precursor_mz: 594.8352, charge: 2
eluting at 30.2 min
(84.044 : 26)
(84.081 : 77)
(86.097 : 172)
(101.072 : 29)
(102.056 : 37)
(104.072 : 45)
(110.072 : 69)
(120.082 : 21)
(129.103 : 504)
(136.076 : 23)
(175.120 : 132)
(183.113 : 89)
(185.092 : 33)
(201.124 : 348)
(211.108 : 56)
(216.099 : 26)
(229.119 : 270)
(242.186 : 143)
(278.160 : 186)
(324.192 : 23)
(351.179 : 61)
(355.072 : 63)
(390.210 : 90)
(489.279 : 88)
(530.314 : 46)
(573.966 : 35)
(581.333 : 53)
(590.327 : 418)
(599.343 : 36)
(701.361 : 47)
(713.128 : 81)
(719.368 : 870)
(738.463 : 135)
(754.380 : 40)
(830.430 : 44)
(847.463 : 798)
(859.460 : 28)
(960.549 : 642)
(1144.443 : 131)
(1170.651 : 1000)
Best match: EVLKETVSQR
Posterior probability: 0.99
Mods: none
Molecular formula: C50H89N15O18
Calculated mass: 1187.6510 Da
Precursor error: +4.1 ppm
Matched intensity: 64%
Backbone bonds with an ion: 8 of 9
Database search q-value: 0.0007
Source protein: Dynactin subunit 1 (DCTN1, Q14203)
Position in protein: 1205-1214
Neutral mass: 1187.656 Da
Matched peaks:
(84.044 : 26) Imm-E-H2O
(84.081 : 77) Imm-K-NH3
(86.097 : 172) Imm-L/I
(101.072 : 29) Imm-Q
(102.056 : 37) a1
(104.072 : 45) ?
(110.072 : 69) ?
(120.082 : 21) ?
(129.103 : 504) ?
(136.076 : 23) ?
(175.120 : 132) y1
(183.113 : 89) ?
(185.092 : 33) ?
(201.124 : 348) a2
(211.108 : 56) b2-H2O
(216.099 : 26) int SQ
(229.119 : 270) b2
(242.186 : 143) int LK
(278.160 : 186) ?
(324.192 : 23) b3-H2O
(351.179 : 61) y6-H2O++
(355.072 : 63) ?
(390.210 : 90) y3
(489.279 : 88) y4
(530.314 : 46) y9++
(573.966 : 35) ?
(581.333 : 53) b5-H2O
(590.327 : 418) y5
(599.343 : 36) b5
(701.361 : 47) y6-H2O
(713.128 : 81) ?
(719.368 : 870) y6
(738.463 : 135) ?
(754.380 : 40) ?
(830.430 : 44) ?
(847.463 : 798) y7
(859.460 : 28) ?
(960.549 : 642) y8
(1144.443 : 131) ?
(1170.651 : 1000) ?

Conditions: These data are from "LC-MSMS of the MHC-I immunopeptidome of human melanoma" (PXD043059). Sample source (organism): Homo sapiens. The samples were not digested with a protease. For these measurements the instrument was orbitrap.